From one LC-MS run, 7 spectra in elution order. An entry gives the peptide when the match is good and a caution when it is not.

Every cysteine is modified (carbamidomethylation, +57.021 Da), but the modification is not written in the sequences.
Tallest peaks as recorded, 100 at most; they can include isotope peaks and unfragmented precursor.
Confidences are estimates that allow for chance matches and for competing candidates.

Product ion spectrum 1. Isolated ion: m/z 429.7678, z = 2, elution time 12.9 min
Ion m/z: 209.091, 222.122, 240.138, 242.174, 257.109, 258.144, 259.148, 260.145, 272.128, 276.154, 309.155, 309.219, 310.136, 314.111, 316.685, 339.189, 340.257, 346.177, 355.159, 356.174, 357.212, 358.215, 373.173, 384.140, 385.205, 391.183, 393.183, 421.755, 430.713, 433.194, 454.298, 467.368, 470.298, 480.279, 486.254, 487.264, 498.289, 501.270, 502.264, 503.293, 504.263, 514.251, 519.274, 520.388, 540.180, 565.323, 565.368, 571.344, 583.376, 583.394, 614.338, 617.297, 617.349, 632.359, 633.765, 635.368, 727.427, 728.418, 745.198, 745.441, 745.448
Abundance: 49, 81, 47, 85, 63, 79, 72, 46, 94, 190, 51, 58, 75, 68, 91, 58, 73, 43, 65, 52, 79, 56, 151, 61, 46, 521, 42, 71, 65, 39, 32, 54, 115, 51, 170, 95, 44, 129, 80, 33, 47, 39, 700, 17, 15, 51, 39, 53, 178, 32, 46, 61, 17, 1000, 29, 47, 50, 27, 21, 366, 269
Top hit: LIIKDEK [85%]; alternatively something unlisted [15%]
Formula: C39H71N9O12; Share of listed intensity explained: 61%; Observed mass: 857.521 Da
Marked peaks: 276.154 y2, 391.183 y3, 519.274 y4, 260.145 y4²⁺, 632.359 y5, 316.685 y5²⁺, 745.448 y6, 340.257 b3, 583.376 b5, 258.144 y2-H2O, 373.173 y3-H2O, 501.270 y4-H2O, 614.338 y5-H2O, 727.427 y6-H2O, 728.418 y6-NH3, 565.368 b5-H2O, 357.212 int(IKD), 470.298 int(IIKD), 486.254 int(IKDE)

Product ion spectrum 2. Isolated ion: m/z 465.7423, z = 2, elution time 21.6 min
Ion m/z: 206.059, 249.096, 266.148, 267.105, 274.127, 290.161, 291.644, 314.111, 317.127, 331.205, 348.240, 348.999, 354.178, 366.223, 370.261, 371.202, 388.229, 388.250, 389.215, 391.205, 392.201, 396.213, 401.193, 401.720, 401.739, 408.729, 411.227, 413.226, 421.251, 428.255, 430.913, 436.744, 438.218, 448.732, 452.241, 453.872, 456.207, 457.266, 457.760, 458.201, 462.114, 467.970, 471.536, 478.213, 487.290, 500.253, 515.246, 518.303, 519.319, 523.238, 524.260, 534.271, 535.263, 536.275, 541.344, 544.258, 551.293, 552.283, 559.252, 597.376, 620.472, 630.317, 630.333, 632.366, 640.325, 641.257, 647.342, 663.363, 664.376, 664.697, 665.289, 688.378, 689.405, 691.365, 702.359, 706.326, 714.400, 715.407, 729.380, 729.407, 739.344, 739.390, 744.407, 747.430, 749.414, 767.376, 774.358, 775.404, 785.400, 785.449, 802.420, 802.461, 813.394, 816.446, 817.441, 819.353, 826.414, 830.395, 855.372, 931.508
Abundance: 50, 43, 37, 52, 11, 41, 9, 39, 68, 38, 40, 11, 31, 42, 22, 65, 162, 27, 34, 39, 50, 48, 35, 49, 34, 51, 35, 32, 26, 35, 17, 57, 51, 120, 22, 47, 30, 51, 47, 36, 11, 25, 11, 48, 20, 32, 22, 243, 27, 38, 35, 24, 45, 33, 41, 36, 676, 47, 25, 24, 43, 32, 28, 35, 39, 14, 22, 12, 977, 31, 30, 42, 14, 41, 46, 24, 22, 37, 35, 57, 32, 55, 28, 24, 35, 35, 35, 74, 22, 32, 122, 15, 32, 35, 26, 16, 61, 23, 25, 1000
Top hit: not identified
Observed mass: 929.470 Da

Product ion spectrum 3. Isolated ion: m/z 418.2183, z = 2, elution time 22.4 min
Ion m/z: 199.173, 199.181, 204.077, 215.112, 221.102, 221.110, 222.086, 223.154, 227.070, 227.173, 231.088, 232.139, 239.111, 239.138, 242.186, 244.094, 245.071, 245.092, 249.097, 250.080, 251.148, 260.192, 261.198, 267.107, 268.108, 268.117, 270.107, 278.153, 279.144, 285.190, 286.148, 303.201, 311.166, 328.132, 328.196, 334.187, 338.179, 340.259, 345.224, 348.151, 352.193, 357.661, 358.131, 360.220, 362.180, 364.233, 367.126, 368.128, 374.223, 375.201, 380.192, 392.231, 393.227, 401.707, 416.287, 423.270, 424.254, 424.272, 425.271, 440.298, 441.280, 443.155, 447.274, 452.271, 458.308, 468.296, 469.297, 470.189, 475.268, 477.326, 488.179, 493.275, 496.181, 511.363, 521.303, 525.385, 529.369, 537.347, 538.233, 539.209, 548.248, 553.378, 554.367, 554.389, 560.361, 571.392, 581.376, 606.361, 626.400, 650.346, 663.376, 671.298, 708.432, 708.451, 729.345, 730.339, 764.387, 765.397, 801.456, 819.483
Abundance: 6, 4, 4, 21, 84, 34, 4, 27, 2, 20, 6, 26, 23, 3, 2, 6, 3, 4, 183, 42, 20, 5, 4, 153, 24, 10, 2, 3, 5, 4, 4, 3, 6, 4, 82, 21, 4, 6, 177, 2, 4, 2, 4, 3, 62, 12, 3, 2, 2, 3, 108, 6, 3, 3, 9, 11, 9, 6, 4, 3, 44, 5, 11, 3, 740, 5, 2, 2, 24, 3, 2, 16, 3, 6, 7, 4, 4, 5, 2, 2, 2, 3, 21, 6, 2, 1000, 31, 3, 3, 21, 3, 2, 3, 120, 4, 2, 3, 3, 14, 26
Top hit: ANENFLK [45%]; alternatively something unlisted [55%]
Observed mass: 834.422 Da
Marked peaks: 260.192 y2, 521.303 y4, 650.346 y5, 764.387 y6, 242.186 y2-H2O, 765.397 y6 13C

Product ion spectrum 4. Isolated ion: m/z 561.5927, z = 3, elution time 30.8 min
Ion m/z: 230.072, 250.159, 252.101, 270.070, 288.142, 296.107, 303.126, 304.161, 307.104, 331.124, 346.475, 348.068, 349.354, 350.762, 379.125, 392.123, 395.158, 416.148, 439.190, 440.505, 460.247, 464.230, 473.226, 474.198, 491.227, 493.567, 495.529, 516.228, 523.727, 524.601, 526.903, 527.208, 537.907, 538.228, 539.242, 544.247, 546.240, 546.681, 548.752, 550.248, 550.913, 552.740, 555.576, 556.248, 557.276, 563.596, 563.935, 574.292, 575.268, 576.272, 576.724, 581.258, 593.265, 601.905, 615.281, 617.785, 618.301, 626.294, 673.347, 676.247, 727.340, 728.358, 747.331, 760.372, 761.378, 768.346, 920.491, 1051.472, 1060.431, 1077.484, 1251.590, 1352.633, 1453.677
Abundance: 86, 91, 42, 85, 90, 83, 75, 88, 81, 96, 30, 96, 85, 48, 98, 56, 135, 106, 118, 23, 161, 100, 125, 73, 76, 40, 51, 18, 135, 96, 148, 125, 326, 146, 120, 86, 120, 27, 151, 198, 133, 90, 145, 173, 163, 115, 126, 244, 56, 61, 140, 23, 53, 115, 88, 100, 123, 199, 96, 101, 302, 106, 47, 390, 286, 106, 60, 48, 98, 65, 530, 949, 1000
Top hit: FGVNWMVNFDQTPQ [30%]; alternatively something unlisted [70%]
Observed mass: 1681.756 Da
Marked peaks: 473.226 y4, 304.161 b3, 1077.484 b9-H2O

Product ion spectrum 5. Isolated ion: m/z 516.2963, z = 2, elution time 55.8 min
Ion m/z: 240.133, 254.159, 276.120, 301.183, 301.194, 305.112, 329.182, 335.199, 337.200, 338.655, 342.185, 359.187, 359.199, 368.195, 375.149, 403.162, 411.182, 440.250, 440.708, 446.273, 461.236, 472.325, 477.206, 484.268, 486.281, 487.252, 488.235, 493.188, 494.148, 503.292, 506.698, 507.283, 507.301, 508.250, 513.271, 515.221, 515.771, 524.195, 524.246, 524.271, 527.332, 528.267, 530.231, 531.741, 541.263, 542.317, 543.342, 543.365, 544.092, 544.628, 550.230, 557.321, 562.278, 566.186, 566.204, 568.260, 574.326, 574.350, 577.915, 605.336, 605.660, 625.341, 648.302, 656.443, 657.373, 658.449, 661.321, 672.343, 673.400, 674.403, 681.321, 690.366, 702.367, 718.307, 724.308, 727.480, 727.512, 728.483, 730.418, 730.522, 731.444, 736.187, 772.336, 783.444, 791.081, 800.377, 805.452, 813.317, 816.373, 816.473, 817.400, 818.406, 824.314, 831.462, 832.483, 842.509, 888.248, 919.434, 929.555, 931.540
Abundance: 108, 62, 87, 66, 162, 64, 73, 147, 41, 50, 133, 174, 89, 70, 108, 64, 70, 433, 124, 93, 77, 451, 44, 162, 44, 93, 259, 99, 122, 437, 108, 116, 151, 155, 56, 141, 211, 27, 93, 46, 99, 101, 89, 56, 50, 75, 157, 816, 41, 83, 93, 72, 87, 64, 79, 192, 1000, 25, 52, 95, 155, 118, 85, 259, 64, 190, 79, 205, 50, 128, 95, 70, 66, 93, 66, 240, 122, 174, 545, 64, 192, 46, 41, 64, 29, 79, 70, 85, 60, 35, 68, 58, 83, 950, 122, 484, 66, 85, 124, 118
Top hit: unknown
Observed mass: 1030.578 Da
Part of the spectrum fits: TSDAIALALR, charge 2, m/z 515.79; its peaks: 375.149 b4, 472.325 y4, 488.235 b5, 543.365 y5, 656.443 y6, 727.480 y7, 842.509 y8

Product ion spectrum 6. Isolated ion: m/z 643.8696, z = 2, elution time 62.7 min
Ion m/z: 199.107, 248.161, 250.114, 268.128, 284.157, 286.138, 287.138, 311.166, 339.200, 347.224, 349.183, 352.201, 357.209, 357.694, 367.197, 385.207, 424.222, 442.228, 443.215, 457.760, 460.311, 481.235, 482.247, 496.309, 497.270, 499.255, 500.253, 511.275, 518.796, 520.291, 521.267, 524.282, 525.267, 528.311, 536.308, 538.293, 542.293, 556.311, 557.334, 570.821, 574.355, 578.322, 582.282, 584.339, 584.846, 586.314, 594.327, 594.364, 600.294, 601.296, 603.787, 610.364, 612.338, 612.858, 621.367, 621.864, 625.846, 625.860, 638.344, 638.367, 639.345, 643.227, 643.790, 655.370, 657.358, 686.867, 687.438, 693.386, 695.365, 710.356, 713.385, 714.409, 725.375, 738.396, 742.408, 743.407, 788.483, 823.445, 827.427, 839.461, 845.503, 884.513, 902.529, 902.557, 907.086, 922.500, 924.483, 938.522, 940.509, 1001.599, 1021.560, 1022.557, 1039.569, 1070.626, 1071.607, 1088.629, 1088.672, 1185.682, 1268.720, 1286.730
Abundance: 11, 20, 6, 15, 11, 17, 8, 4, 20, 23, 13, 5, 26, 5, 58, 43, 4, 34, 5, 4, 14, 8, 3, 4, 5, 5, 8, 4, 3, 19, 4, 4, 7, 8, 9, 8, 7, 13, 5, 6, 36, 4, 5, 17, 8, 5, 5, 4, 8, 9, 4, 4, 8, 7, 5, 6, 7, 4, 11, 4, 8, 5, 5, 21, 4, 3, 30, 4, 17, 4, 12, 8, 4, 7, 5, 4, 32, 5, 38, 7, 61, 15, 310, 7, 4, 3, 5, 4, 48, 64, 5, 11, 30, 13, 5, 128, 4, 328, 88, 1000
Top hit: VGLDNAKESILK [75%]; alternatively something unlisted [25%]
Observed mass: 1285.725 Da
Marked peaks: 460.311 y4, 788.483 y7, 902.529 y8, 594.327 y11²⁺, 385.207 b4, 499.255 b5, 827.427 b8, 570.821 b11²⁺, 884.513 y8-H2O, 367.197 b4-H2O, 481.235 b5-H2O, 357.209 a4, 1286.730 p

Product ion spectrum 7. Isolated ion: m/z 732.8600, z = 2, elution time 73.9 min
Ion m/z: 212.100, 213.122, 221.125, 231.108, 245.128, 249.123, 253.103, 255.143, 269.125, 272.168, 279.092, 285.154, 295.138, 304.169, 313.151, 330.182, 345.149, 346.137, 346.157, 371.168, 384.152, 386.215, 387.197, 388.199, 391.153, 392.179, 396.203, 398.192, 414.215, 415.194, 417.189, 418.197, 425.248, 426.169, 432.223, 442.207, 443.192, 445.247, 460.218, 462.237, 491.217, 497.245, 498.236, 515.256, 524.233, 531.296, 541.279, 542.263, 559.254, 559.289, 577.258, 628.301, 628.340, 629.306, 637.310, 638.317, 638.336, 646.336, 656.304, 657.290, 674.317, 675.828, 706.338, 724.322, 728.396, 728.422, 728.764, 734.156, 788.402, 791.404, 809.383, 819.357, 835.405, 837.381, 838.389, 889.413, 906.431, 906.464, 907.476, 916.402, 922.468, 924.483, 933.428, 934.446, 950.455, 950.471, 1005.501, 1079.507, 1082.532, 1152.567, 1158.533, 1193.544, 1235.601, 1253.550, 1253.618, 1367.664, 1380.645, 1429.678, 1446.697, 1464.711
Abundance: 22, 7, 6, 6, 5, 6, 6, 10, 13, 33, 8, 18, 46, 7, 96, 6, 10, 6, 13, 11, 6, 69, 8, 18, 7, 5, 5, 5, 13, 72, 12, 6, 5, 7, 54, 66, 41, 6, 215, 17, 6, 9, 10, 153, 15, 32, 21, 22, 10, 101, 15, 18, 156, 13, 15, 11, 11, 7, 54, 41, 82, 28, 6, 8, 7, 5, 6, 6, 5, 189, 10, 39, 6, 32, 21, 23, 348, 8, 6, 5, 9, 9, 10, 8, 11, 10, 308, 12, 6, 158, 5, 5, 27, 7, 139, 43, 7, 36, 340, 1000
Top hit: unidentified
Observed mass: 1463.705 Da

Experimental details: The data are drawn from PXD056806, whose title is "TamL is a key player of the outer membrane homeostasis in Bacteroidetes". The sample was obtained from Flavobacterium johnsoniae. The sample: medium: CYE medium. Enzyme: trypsin. Which instrument? timsTOF Pro.